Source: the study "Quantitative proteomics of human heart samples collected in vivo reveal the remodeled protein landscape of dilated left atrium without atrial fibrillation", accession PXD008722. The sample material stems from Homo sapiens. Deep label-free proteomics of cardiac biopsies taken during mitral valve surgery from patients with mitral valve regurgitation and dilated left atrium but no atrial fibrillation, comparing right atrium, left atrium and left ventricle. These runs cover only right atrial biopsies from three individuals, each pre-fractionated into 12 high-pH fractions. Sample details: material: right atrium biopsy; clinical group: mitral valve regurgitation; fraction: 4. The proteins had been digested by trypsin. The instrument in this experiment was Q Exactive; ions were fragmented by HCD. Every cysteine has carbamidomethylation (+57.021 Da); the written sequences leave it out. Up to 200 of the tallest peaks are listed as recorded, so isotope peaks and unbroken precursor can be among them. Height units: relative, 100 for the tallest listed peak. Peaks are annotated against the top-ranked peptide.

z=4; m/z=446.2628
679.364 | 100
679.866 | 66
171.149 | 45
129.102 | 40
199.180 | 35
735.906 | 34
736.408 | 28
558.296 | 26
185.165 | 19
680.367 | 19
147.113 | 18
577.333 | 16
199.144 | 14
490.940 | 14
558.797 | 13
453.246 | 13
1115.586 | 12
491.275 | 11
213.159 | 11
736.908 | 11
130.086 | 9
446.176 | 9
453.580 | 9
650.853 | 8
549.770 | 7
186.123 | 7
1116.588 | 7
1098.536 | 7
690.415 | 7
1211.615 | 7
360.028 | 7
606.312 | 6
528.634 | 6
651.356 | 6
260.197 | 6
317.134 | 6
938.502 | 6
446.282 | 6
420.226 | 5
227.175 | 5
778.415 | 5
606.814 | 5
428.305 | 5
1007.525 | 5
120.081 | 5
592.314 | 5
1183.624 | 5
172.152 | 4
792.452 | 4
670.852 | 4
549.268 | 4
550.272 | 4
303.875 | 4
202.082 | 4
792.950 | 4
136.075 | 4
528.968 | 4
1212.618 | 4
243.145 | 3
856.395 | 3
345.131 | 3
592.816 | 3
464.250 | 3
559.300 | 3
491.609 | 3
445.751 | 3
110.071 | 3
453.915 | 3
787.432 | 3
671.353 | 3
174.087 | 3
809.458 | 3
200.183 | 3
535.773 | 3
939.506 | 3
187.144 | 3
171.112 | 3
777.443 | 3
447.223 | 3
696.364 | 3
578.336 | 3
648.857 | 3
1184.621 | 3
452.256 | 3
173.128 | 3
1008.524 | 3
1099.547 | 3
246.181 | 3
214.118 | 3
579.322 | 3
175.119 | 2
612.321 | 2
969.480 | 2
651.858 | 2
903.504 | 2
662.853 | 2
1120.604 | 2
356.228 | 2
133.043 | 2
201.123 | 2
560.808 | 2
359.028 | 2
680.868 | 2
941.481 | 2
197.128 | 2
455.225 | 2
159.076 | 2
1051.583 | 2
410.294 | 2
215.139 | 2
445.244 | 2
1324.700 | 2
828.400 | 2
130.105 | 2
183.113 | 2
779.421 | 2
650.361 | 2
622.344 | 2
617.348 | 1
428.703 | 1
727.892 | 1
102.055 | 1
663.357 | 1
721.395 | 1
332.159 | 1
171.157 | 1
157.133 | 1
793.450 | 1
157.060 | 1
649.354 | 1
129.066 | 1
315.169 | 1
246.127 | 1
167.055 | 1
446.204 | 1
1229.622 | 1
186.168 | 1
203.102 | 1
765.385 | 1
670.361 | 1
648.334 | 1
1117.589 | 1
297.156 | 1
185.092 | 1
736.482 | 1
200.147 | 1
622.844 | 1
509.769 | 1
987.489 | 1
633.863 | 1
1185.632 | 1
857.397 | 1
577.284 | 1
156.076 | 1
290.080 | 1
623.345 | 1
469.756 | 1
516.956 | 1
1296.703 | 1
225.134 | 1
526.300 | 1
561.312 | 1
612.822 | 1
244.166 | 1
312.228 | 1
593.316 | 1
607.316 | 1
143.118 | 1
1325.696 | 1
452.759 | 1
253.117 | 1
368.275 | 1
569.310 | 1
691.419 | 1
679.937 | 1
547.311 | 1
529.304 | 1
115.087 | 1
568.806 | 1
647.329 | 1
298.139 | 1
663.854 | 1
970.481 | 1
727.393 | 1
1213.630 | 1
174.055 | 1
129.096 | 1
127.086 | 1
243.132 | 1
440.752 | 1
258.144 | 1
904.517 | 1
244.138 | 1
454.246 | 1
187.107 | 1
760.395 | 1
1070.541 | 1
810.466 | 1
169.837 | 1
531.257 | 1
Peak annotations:
147.11  y1 +K
260.20  y2 +I
420.23  y3 +C
549.27  y4 +E
648.33  y5 +V
903.50  y7 +RV
452.26  y7++
509.77  y8++ +D
1115.59  y9 +P
558.30  y9++
622.34  y10++ +K
650.85  y11++ +G
679.36  y12++ +G
453.25  y12+++
735.91  y13++ +I
490.94  y13+++
792.45  y14++ +L
528.63  y14+++
199.14  b2 +VV
312.23  b3 +L
129.10  y1-H2O
130.09  y1-NH3
531.26  y4-H2O
670.36  y12-H2O++
670.85  y12-NH3++
727.39  y13-NH3++
809.46  b15-H2O++
171.15  a2
143.12  int IG-CO
171.11  int IG
185.17  int VL-CO
186.12  int GK
199.18  int LI-CO
213.16  int VL
227.18  int LI
243.15  int GGK
290.08  int EC
356.23  int IGGK
696.36  int PDRVVE
102.06  imm E
133.04  imm C(cam)
130.11  y1-H2O iso1
172.15  a2 iso1
186.17  int VL-CO iso1
200.15  b2 iso1
200.18  int LI-CO iso1
452.76  y7++ iso1
453.58  y12+++ iso1
453.92  y12+++ iso2
454.25  y12+++ iso3
491.28  y13+++ iso1
491.61  y13+++ iso2
528.97  y14+++ iso1
529.30  y14+++ iso2
558.80  y9++ iso1
559.30  y9++ iso2
622.84  y10++ iso1
623.35  y10++ iso2
651.36  y11++ iso1
651.86  y11++ iso2
671.35  y12-NH3++ iso1
679.87  y12++ iso1
680.37  y12++ iso2
680.87  y12++ iso3
727.89  y13-NH3++ iso1
736.41  y13++ iso1
736.91  y13++ iso2
792.95  y14++ iso1
793.45  y14++ iso2
1116.59  y9 iso1
1117.59  y9 iso2
Proposed peptide: VVLIGGKPDRVVECIK (confidence 0.99)
Calculated monoisotopic mass: 1781.0233 Da
Intensity explained: 70%
Backbone bonds with an ion: 13 of 15
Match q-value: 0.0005
From protein: Heterogeneous nuclear ribonucleoprotein K (HNRNPK, P61978)
Order not shown by the fragments: R10-V11